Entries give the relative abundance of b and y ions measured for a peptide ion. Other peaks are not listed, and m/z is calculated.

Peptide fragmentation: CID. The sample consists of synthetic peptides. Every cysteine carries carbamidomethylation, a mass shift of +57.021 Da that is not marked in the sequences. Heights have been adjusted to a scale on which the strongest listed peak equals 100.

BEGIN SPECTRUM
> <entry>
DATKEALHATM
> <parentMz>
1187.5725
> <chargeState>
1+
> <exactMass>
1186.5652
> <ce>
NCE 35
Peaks
  416.214; 1 "b4"
  459.202; 4 "y4"
  545.257; 2 "b5"
  572.286; 2 "y5"
  616.294; 5 "b6"
  643.323; 5 "y6"
  729.378; 15 "b7"
  772.366; 4 "y7"
  866.437; 65 "b8"
  900.461; 3 "y8"
  937.474; 100 "b9"
  1001.508; 4 "y9"
  1038.521; 47 "b10"
  1072.546; 16 "y10"
END SPECTRUM

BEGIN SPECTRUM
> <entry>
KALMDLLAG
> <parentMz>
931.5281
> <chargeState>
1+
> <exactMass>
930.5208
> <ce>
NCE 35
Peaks
  260.160; 1 "y3"
  313.223; 2 "b3"
  373.245; 1 "y4"
  444.264; 5 "b4"
  488.271; 1 "y5"
  559.291; 17 "b5"
  619.312; 1 "y6"
  672.375; 30 "b6"
  732.396; 1 "y7"
  785.459; 90 "b7"
  803.433; 1 "y8"
  856.496; 100 "b8"
END SPECTRUM

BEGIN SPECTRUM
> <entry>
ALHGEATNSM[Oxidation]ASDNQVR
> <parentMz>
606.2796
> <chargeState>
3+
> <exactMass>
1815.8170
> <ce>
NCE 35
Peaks
  175.119; 5 "y1"
  185.128; 1 "b2"
  190.108; 1 "b4²⁺"
  258.648; 2 "y4²⁺"
  274.187; 20 "y2"
  290.148; 1 "b6²⁺"
  316.162; 1 "y5²⁺"
  322.187; 4 "b3"
  359.678; 11 "y6²⁺"
  379.209; 1 "b4"
  395.196; 16 "y7²⁺"
  397.693; 5 "b8²⁺"
  402.246; 12 "y3"
  441.209; 14 "b9²⁺"
  468.714; 34 "y8²⁺"
  508.251; 7 "b5"
  512.230; 43 "y9²⁺"
  514.727; 61 "b10²⁺"
  516.289; 38 "y4"
  550.245; 61 "b11²⁺"
  569.251; 12 "y10²⁺"
  579.289; 39 "b6"
  593.761; 19 "b12²⁺"
  619.775; 5 "y11²⁺"
  631.316; 56 "y5"
  651.275; 28 "b13²⁺"
  655.294; 2 "y12²⁺"
  680.336; 8 "b7"
  708.296; 12 "b14²⁺"
  718.348; 100 "y6"
  748.326; 4 "y14²⁺"
  772.326; 40 "b15²⁺"
  789.385; 83 "y7"
  794.379; 63 "b8"
  816.855; 2 "y15²⁺"
  821.860; 38 "b16²⁺"
  873.397; 1 "y16²⁺"
  881.411; 13 "b9"
  936.420; 8 "y8"
  1023.452; 3 "y9"
  1028.447; 10 "b10"
  1099.484; 5 "b11"
  1186.516; 1 "b12"
  1301.543; 1 "b13"
  1415.586; 1 "b14"
END SPECTRUM

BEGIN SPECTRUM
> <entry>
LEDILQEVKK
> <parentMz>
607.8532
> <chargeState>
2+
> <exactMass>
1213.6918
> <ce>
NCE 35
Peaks
  243.134; 29 "b2"
  275.208; 11 "y2"
  316.192; 1 "y5²⁺"
  358.161; 53 "b3"
  372.734; 3 "y6²⁺"
  374.276; 11 "y3"
  429.276; 11 "y7²⁺"
  471.245; 23 "b4"
  486.790; 100 "y8²⁺"
  503.319; 17 "y4"
  551.311; 42 "y9²⁺"
  584.329; 11 "b5"
  631.377; 44 "y5"
  712.388; 5 "b6"
  744.461; 79 "y6"
  841.430; 9 "b7"
  857.545; 39 "y7"
  940.499; 26 "b8"
  972.572; 90 "y8"
  1068.594; 6 "b9"
  1101.615; 6 "y9"
END SPECTRUM

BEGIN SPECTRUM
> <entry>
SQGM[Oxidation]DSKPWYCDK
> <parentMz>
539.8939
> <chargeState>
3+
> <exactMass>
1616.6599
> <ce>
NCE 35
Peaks
  147.113; 1 "y1"
  211.589; 1 "y3²⁺"
  216.098; 9 "b2"
  262.140; 1 "y2"
  273.119; 1 "b3"
  293.121; 1 "y4²⁺"
  375.658; 1 "b7²⁺"
  386.160; 1 "y5²⁺"
  420.155; 1 "b4"
  422.170; 1 "y3"
  424.184; 1 "b8²⁺"
  434.687; 9 "y6²⁺"
  498.734; 1 "y7²⁺"
  517.224; 3 "b9²⁺"
  535.182; 1 "b5"
  585.234; 2 "y4"
  598.756; 1 "b10²⁺"
  599.763; 6 "y9²⁺"
  622.214; 1 "b6"
  673.281; 5 "y10²⁺"
  701.792; 100 "y11²⁺"
  736.284; 1 "b12²⁺"
  750.309; 1 "b7"
  765.821; 1 "y12²⁺"
  771.313; 1 "y5"
  847.361; 1 "b8"
  868.366; 7 "y6"
  996.461; 1 "y7"
  1033.441; 1 "b9"
  1083.493; 1 "y8"
  1196.504; 1 "b10"
  1198.520; 1 "y9"
  1345.555; 1 "y10"
END SPECTRUM

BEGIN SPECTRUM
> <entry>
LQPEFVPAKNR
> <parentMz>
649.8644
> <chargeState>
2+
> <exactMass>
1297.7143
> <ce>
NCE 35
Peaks
  242.150; 4 "b2"
  289.162; 1 "y2"
  293.177; 1 "y5²⁺"
  339.203; 1 "b3"
  416.245; 1 "y7²⁺"
  417.257; 1 "y3"
  468.245; 1 "b4"
  480.767; 1 "y8²⁺"
  488.294; 1 "y4"
  529.293; 100 "y9²⁺"
  585.347; 9 "y5"
  593.322; 1 "y10²⁺"
  615.314; 1 "b5"
  684.415; 2 "y6"
  714.382; 2 "b6"
  811.435; 1 "b7"
  831.484; 4 "y7"
  882.472; 1 "b8"
  960.526; 1 "y8"
  1010.567; 1 "b9"
  1057.579; 22 "y9"
  1124.610; 1 "b10"
  1185.637; 1 "y10"
END SPECTRUM

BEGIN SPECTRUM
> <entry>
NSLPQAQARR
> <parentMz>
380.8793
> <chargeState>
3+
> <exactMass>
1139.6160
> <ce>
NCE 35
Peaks
  166.114; 1 "y2²⁺"
  175.119; 1 "y1"
  202.082; 7 "b2"
  301.180; 1 "y5²⁺"
  315.166; 11 "b3"
  331.220; 1 "y2"
  365.209; 3 "y6²⁺"
  412.219; 1 "b4"
  413.736; 100 "y7²⁺"
  470.278; 24 "y8²⁺"
  483.759; 1 "b9²⁺"
  513.794; 10 "y9²⁺"
  530.316; 1 "y4"
  540.278; 1 "b5"
  601.353; 1 "y5"
  611.315; 1 "b6"
  739.373; 1 "b7"
END SPECTRUM

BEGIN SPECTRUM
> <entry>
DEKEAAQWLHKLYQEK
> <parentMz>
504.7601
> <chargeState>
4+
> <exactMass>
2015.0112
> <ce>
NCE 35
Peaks
  147.113; 2 "y1"
  187.090; 3 "b3²⁺"
  245.077; 13 "b2"
  270.157; 1 "y6³⁺"
  276.155; 2 "y2"
  284.142; 1 "y4²⁺"
  287.129; 4 "b5²⁺"
  315.843; 4 "y7³⁺"
  322.648; 10 "b6²⁺"
  340.684; 2 "y5²⁺"
  353.538; 9 "y8³⁺"
  373.172; 5 "b3"
  386.677; 11 "b7²⁺"
  403.528; 3 "b10³⁺"
  404.214; 10 "y3"
  404.732; 10 "y6²⁺"
  415.564; 23 "y9³⁺"
  458.251; 13 "y10³⁺"
  473.261; 72 "y7²⁺"
  481.930; 17 "y11³⁺"
  483.921; 17 "b12³⁺"
  529.803; 42 "y8²⁺"
  536.259; 5 "b9²⁺"
  538.275; 4 "b13³⁺"
  567.277; 16 "y4"
  573.251; 25 "b5"
  580.962; 3 "b14³⁺"
  604.788; 6 "b10²⁺"
  622.843; 100 "y9²⁺"
  634.335; 17 "y15³⁺"
  644.289; 21 "b6"
  668.836; 10 "b11²⁺"
  680.361; 16 "y5"
  686.872; 50 "y10²⁺"
  722.391; 14 "y11²⁺"
  725.378; 2 "b12²⁺"
  757.909; 3 "y12²⁺"
  772.347; 17 "b7"
  806.910; 1 "b13²⁺"
  808.456; 8 "y6"
  870.939; 1 "b14²⁺"
  886.478; 1 "y14²⁺"
  945.515; 2 "y7"
  958.427; 3 "b8"
  1058.599; 1 "y8"
  1071.510; 1 "b9"
  1208.569; 1 "b10"
END SPECTRUM